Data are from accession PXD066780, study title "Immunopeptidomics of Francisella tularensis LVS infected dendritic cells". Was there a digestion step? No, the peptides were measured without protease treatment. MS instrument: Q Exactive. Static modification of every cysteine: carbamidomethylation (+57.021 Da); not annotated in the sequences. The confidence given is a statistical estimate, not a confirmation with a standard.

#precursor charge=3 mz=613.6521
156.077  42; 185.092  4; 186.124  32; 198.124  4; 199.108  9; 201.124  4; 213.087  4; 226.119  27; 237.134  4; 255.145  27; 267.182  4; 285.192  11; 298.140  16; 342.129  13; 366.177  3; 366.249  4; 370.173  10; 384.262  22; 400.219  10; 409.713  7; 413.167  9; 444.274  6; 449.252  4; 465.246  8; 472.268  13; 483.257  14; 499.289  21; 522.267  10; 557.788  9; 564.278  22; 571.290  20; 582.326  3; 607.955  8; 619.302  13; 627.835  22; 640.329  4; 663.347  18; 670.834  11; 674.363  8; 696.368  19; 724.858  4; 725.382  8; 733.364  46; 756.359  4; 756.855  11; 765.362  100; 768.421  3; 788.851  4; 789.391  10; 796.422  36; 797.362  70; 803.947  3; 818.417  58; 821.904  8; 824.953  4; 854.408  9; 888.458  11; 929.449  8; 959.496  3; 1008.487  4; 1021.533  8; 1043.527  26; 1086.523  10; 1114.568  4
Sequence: VGKVDPEAPQPTHIDVH [0.99]
Modifications: none
Molecular formula: C81H127N23O26
Calculated mass: 1837.9323 Da
Precursor error: +1.2 ppm
Matched intensity: 48%
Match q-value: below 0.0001
Taxon: Mus musculus
Precursor neutral mass: 1837.934 Da
Order not fixed by the main ion series: V1-K3, P6-E7, P9-Q10, P11-H13
Annotation: 156.077 y1; 255.145 y2; 370.173 y3; 483.257 y4; 818.417 y7; 409.713 y7 2+; 1043.527 y9; 522.267 y9 2+; 1114.568 y10; 557.788 y10 2+; 670.834 y12 2+; 285.192 b3; 384.262 b4; 499.289 b5; 725.382 b7; 796.422 b8; 1021.533 b10; 237.134 y2-H2O; 465.246 y4-H2O; 929.449 y8-NH3; 267.182 b3-H2O; 366.249 b4-H2O; 768.421 a8; 298.140 internal PEA; 342.129 internal DPE; 366.177 internal HID; 400.219 internal GKVD; 413.167 internal DPEA; 449.252 internal PTHI; 564.278 internal PTHID; 663.347 internal PTHIDV; 674.363 internal PQPTHI